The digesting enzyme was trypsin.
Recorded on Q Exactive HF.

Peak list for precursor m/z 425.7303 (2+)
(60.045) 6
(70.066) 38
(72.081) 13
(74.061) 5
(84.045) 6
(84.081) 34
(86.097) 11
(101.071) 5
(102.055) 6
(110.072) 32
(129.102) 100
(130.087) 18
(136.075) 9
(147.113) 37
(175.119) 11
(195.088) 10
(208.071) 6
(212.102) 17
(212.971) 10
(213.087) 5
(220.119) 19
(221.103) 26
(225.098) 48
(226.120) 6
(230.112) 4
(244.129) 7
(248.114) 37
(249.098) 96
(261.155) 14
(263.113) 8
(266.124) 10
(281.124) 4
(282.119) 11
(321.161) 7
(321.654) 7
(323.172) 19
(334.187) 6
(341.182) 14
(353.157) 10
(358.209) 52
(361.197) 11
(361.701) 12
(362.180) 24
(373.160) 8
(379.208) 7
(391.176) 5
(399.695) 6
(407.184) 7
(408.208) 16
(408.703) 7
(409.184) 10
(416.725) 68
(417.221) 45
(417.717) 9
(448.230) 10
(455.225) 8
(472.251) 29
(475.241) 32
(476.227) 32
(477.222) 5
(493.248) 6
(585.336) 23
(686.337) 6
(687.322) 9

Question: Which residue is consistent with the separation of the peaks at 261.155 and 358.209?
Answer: The spacing comes out at 97.054. That corresponds to proline (P), residue mass 97.053.

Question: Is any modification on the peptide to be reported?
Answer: No, none.

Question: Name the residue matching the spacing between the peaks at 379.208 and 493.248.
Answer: Gap: 114.040 | Match: asparagine (N) | Residue mass: 114.043

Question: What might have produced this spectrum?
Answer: QHINPNK
How sure: high, 99%

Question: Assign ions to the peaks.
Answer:
ion	m/z
y(1)-H2O	129.102
b(2)-NH3	249.098
precursor-H2O++	416.725
y(3)	358.209
precursor-NH3++	417.221
P immonium	70.066
b(2)-H2O	248.114
y(1)	147.113
K-NH3 immonium	84.081
H immonium	110.072
b(4)-NH3	476.227
b(4)-H2O	475.241
y(4)	472.251
b(3)-NH3	362.180
y(5)	585.336
y(1)-NH3	130.087
internal NP	212.102
y(3)-NH3	341.182
y(2)	261.155
y(6)++	361.701
L/I immonium	86.097
b(3)-H2O	361.197
b(2)	266.124
b(6)-NH3	687.322
y(4)-NH3	455.225
y(2)-NH3	244.129
b(3)	379.208
b(4)	493.248
Q-NH3 immonium	84.045
b(6)-H2O	686.337
a(1)	101.071

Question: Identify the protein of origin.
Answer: Cytochrome P450 20A1 (CYP20A1, Q5E980), residues 89 to 95.

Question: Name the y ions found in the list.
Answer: y1, y2, y3, y4, y5 and y6.

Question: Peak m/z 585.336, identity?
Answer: The signal at m/z 585.336 is annotated y(5): the last 5 residues (INPNK), charge 1+.

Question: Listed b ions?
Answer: b2, b3 and b4.